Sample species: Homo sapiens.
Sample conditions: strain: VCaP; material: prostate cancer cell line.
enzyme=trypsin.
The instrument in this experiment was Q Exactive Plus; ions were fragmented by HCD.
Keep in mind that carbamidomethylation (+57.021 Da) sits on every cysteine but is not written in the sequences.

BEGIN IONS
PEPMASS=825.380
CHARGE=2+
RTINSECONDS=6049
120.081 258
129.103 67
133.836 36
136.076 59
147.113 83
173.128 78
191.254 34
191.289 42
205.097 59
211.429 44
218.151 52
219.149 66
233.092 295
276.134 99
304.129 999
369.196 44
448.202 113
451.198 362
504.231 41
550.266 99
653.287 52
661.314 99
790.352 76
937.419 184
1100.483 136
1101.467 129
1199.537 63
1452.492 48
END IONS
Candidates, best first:
1. [Formyl]-GFAFVYFENVDDAK (strong, 90%)
Mods: formylation on the N-terminus
Chemical formula: C78H104N16O24
Theoretical neutral mass: 1648.7409 Da
Explained intensity: 84%
Bonds covered: 10 of 13
Species: Homo sapiens
Precursor neutral mass: 1648.745 Da
Residues the ladder does not order: G1-F2, N9-V10
Peak identities: [(120.081, "immonium F"), (129.103, "y1-H2O"), (136.076, "immonium Y"), (147.113, "y1"), (205.097, "a2"), (218.151, "y2"), (233.092, "b2"), (276.134, "a3"), (304.129, "b3"), (448.202, "y4"), (451.198, "b4"), (550.266, "b5"), (661.314, "y6"), (790.352, "y7"), (937.419, "y8"), (1100.483, "y9"), (1199.537, "y10")]